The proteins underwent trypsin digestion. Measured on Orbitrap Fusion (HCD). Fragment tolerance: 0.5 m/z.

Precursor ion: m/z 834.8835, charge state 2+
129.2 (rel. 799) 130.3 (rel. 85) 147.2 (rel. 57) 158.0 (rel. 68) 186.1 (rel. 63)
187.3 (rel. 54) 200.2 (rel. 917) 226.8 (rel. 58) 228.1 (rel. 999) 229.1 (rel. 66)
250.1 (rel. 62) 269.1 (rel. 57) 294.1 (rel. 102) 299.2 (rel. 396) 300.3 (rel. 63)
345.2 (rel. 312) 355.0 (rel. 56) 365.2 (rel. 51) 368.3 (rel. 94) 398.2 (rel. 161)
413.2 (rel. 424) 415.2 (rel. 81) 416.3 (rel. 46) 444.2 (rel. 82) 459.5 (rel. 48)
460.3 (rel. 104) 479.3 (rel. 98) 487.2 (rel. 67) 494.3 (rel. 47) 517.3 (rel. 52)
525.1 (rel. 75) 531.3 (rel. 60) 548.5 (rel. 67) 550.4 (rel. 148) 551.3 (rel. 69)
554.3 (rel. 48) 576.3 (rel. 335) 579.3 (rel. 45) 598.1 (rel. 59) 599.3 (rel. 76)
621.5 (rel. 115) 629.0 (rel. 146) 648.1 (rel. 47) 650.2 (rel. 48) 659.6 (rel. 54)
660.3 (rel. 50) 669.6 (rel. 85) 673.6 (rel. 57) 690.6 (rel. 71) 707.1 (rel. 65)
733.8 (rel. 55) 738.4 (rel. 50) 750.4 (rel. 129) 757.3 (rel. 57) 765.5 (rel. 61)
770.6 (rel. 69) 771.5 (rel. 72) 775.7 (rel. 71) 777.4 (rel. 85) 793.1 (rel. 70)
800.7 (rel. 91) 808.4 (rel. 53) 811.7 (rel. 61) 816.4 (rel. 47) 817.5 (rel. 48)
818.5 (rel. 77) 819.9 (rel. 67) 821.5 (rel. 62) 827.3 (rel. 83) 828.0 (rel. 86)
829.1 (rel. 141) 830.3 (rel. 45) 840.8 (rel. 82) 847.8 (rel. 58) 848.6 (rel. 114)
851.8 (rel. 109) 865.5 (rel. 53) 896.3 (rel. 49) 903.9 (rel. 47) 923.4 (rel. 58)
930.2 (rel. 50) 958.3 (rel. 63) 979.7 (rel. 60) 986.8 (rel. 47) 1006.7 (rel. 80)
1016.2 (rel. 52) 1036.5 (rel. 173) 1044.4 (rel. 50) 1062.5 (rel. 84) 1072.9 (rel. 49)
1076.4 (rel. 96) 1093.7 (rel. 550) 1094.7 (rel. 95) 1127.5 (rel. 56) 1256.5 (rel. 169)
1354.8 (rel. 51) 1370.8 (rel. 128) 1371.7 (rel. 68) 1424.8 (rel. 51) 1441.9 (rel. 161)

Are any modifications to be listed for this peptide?
Yes. On the peptide: carbamidomethylation on the N-terminus.

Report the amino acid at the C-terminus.
K = lysine.

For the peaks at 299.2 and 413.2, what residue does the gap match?
Difference 114.0, in line with asparagine (N) (residue mass 114.0).

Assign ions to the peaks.
147.2: y1 +K
294.1: y2 +F
365.2: y3 +A
479.3: y4 +N
550.4: y5 +A
621.5: y6 +A
750.4: y7 +E
865.5: y8 +D
1036.5: y10 +GN
1093.7: y11 +G
1256.5: y12 +Y
629.0: y12(2+)
1370.8: y13 +N
1441.9: y14 +A
228.1: b2 +[Carbamidomethyl]-VA
299.2: b3 +A
413.2: b4 +N
576.3: b5 +Y
1076.4: y11-17
129.2: a1
200.2: a2
551.3: y5 13C
1094.7: y11 13C
1371.7: y13 13C

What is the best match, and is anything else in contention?
[Carbamidomethyl]-VAANYGGNDEAANAFK
Estimated confidence: 85%

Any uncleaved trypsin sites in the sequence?
Count: 0.

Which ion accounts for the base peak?
Peak m/z 228.1 -> b2: the first 2 residues (VA), charge 1+.

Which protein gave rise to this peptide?
Acetoacetyl-CoA reductase (phaB, Q9API9), residues 31 to 46; it is shared, with other genes numbering 1.

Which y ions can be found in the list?
y1, y2, y3, y4, y5, y6, y7, y8, y10, y11, y12, y13 and y14.